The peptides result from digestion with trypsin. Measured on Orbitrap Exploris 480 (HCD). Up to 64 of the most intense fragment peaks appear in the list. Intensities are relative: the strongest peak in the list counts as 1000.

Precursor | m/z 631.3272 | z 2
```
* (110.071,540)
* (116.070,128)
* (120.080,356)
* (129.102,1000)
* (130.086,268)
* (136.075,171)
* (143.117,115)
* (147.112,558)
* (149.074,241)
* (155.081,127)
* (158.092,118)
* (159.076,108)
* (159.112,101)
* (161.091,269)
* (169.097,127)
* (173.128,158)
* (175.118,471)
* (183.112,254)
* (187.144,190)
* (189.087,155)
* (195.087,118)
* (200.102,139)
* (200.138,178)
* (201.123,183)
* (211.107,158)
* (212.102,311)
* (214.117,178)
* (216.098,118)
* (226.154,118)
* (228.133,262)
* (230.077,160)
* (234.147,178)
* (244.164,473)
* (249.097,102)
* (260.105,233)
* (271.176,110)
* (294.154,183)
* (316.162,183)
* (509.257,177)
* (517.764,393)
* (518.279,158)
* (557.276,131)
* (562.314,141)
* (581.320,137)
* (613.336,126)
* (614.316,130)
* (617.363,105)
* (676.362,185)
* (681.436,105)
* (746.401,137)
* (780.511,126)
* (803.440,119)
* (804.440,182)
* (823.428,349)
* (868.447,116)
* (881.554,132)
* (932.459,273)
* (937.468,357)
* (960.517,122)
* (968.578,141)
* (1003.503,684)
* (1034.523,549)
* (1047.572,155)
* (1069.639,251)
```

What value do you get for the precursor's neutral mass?
The m/z less the proton mass (1.00728), all multiplied by 2, is 1260.640 Da.

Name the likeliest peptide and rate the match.
INPNFNSQLSK (0.99)

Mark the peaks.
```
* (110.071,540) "none"
* (116.070,128) "none"
* (120.080,356) "immonium F"
* (129.102,1000) "y1-H2O"
* (130.086,268) "y1-NH3"
* (136.075,171) "none"
* (143.117,115) "none"
* (147.112,558) "y1"
* (149.074,241) "none"
* (155.081,127) "none"
* (158.092,118) "none"
* (159.076,108) "none"
* (159.112,101) "none"
* (161.091,269) "none"
* (169.097,127) "none"
* (173.128,158) "none"
* (175.118,471) "none"
* (183.112,254) "none"
* (187.144,190) "none"
* (189.087,155) "none"
* (195.087,118) "none"
* (200.102,139) "none"
* (200.138,178) "a2"
* (201.123,183) "none"
* (211.107,158) "b2-NH3"
* (212.102,311) "none"
* (214.117,178) "none"
* (216.098,118) "none"
* (226.154,118) "none"
* (228.133,262) "b2"
* (230.077,160) "none"
* (234.147,178) "y2"
* (244.164,473) "none"
* (249.097,102) "none"
* (260.105,233) "none"
* (271.176,110) "none"
* (294.154,183) "none"
* (316.162,183) "none"
* (509.257,177) "y9-NH3++"
* (517.764,393) "y9++"
* (518.279,158) "none"
* (557.276,131) "none"
* (562.314,141) "y5"
* (581.320,137) "none"
* (613.336,126) "none"
* (614.316,130) "none"
* (617.363,105) "none"
* (676.362,185) "y6"
* (681.436,105) "none"
* (746.401,137) "none"
* (780.511,126) "none"
* (803.440,119) "none"
* (804.440,182) "none"
* (823.428,349) "y7"
* (868.447,116) "none"
* (881.554,132) "none"
* (932.459,273) "none"
* (937.468,357) "y8"
* (960.517,122) "none"
* (968.578,141) "none"
* (1003.503,684) "none"
* (1034.523,549) "y9"
* (1047.572,155) "none"
* (1069.639,251) "none"
```
Further peaks fit a co-eluting peptide: MQAGEEVTELR, charge 2, m/z 631.80; its peaks: 175.118 y1 | 260.105 b2 | 617.363 y5 | 746.401 y6 | 932.459 y8 | 1003.503 y9